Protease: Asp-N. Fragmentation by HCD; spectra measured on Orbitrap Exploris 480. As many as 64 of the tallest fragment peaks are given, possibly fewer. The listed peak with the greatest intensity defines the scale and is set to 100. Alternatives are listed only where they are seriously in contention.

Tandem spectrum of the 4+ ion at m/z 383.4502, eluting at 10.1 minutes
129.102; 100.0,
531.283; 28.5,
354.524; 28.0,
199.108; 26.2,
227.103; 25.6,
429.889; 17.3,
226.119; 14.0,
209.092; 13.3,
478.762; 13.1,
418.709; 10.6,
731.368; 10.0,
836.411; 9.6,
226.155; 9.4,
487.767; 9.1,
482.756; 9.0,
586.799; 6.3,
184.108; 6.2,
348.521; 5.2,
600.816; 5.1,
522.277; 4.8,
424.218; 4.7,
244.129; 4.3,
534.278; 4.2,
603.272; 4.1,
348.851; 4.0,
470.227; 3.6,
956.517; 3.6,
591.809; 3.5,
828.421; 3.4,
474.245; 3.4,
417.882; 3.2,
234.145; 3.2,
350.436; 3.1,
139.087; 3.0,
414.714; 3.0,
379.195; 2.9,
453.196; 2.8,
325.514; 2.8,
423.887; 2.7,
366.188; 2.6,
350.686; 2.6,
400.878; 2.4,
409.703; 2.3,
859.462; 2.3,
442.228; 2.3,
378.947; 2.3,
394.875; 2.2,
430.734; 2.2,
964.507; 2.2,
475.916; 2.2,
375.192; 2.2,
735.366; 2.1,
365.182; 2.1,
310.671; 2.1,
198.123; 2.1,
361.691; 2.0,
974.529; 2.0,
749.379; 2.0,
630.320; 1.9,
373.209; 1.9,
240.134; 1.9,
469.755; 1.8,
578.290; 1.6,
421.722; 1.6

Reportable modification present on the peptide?
Modifications to report: none.

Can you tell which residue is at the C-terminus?
S = serine.

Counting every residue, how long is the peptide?
It contains 13 residues.

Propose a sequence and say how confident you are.
DKPEPKTDRTEKS
How sure: 0.98

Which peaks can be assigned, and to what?
ion	m/z
y2	234.145
y5(2+)	310.671
y6	735.366
y7	836.411
y7(2+)	418.709
y8	964.507
y8(2+)	482.756
y9(2+)	531.283
y9(3+)	354.524
y11(3+)	429.889
b2	244.129
b4	470.227
b9(2+)	534.278
b12(3+)	475.916
y7-H2O(2+)	409.703
y8-NH3(2+)	474.245
y9-H2O(2+)	522.277
y10-H2O(2+)	586.799
b2-H2O	226.119
b2-NH3	227.103
b4-NH3	453.196
a4	442.228
precursor-H2O(4+)	378.947
precursor-NH3(4+)	379.195
internal-KP	226.155

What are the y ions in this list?
y2, y5, y6, y7, y8, y9 and y11.

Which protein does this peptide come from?
Uncharacterized protein LOC113496134 (LOC113496134, A0A7E5VRY9), residues 806 to 818.

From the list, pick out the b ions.
b2, b4, b9 and b12.

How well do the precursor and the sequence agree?
With a calculated m/z of 383.4494, the error comes to +2.0 ppm.